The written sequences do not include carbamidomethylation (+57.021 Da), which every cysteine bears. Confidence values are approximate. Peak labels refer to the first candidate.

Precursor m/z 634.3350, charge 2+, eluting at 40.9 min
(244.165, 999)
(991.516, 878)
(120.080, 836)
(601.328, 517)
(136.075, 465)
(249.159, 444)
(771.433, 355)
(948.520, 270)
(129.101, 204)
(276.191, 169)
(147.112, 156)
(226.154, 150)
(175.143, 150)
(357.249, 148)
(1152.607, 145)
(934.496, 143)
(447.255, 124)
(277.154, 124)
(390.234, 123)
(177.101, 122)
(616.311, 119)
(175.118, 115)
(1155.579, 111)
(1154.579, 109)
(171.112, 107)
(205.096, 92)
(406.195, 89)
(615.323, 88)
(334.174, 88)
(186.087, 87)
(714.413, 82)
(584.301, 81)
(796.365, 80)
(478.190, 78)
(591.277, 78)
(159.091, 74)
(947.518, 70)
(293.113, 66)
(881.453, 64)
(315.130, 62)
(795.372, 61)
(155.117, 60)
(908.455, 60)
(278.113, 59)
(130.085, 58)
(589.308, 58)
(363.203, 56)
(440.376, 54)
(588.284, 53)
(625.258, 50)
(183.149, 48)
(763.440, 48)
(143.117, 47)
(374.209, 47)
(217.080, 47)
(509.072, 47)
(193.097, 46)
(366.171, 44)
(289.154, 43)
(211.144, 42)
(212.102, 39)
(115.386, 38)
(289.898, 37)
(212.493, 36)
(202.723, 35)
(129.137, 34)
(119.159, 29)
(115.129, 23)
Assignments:
136.075	Y immonium
175.118	y1
249.159	a2
277.154	b2
278.113	internal GYG
334.174	b3
584.301	y5-NH3
601.328	y5
714.413	y6
771.433	y7
934.496	y8
991.516	y9
1154.579	y10
1155.579	y10 isotope
Likeliest peptide: LYGYGLPSLER
Est. probability: 0.99
Lower-ranked matches: none found
Molecular formula: C59H90N14O17 | Calculated mass: 1266.6608 Da | Error: -4.2 ppm | Explained intensity: 37% | Bond coverage: 7 of 10 | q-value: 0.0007 | Organism: Flavobacterium johnsoniae | Neutral mass: 1266.655 Da | Order not shown by the fragments: P7-E10

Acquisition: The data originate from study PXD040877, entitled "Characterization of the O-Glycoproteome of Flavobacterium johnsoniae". Species: Flavobacterium johnsoniae UW101. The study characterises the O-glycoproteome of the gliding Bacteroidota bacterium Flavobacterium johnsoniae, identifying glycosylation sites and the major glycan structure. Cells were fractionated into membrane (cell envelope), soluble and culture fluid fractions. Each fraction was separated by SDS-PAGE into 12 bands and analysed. Sample details: strain: UW101; extract: SDS-PAGE gel bands, trypsin digest. Enzymatic digestion was performed using trypsin. The instrument was Orbitrap Fusion Lumos.